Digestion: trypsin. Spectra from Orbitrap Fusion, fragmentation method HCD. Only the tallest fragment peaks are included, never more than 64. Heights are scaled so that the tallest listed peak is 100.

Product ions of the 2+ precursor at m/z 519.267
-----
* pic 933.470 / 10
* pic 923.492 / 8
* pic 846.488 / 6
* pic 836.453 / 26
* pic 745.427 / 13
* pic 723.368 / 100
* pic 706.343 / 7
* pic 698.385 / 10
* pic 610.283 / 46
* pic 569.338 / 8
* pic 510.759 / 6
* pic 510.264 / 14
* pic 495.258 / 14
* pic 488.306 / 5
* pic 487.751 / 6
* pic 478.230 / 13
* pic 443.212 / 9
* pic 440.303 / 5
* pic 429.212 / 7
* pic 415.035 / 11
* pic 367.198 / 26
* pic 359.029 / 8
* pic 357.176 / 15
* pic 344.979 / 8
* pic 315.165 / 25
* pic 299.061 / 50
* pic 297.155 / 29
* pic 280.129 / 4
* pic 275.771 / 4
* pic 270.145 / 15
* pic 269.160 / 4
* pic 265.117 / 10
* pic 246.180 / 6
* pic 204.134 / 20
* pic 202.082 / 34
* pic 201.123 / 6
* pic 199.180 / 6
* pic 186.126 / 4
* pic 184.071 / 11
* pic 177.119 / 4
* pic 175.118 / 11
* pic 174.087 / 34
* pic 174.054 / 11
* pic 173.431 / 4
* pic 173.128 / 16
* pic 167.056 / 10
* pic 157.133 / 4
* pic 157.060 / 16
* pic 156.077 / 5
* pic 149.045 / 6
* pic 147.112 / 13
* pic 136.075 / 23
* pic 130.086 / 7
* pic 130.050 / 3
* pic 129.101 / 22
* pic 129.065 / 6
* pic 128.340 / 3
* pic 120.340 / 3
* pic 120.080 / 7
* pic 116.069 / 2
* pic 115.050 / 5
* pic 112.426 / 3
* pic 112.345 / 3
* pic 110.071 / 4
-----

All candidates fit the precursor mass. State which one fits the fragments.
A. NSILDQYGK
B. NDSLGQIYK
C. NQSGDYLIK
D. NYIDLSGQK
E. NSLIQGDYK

Answer: A, NSILDQYGK. The number of matched b and y ions is 10 for A, 2 for B, 2 for C, 3 for D and 7 for E.

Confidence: 99%
Fragment matches: 129.10 is y1-H2O | 130.09 is y1-NH3 | 136.08 is imm. Y | 147.11 is y1 | 173.13 is SI-CO internal | 174.09 is a2 | 184.07 is b2-H2O | 201.12 is SI internal | 202.08 is b2 | 204.13 is y2 | 297.16 is b3-H2O | 315.17 is b3 | 357.18 is LDQ internal | 367.20 is y3 | 478.23 is y4-NH3 | 495.26 is y4 | 510.26 is p-H2O(2+) | 510.76 is p-NH3(2+) | 610.28 is y5 | 706.34 is y6-NH3 | 723.37 is y6 | 836.45 is y7 | 923.49 is y8